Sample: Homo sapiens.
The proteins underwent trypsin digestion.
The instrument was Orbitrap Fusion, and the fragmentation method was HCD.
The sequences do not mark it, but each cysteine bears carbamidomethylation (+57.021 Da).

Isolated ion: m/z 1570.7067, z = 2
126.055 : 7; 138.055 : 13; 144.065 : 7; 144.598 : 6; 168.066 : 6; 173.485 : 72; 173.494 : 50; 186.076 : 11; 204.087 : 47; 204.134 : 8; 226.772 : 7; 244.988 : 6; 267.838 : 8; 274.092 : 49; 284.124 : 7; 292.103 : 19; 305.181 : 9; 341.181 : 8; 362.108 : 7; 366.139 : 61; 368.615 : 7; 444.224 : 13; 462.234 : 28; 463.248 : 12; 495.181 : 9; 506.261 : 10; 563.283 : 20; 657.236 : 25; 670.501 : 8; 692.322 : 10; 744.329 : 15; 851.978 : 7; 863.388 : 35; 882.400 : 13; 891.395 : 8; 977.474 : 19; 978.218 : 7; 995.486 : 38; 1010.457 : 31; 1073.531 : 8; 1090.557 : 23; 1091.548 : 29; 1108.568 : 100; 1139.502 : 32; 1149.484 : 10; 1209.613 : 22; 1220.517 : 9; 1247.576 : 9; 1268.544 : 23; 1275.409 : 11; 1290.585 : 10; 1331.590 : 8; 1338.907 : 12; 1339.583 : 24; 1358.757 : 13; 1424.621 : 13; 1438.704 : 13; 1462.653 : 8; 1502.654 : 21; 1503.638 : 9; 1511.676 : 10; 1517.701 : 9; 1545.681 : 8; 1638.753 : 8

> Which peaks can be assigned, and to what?
462.234 [y4]; 563.283 [y5]; 692.322 [y6]; 863.388 [y8]; 1010.457 [y9]; 1139.502 [y10]; 1268.544 [y11]; 1339.583 [y12]; 1502.654 [y13]; 506.261 [b5]; 882.400 [b8]; 995.486 [b9]; 1108.568 [b10]; 1209.613 [b11]; 1638.753 [b15]; 444.224 [y4-H2O]; 341.181 [b4-H2O]; 977.474 [b9-H2O]; 1090.557 [b10-H2O]; 1091.548 [b10-NH3]

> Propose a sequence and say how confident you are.
1. SGTIFDNFLITNDEAYAEEFGNETWGVT (prob. 99%)

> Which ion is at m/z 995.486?
m/z 995.486 is due to b9, that is, the first 9 residues (SGTIFDNFL), charge 1+.

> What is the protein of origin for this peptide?
Calreticulin (CALR, P27797), residues 323 to 350.

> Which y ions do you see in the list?
y4, y5, y6, y8, y9, y10, y11, y12 and y13.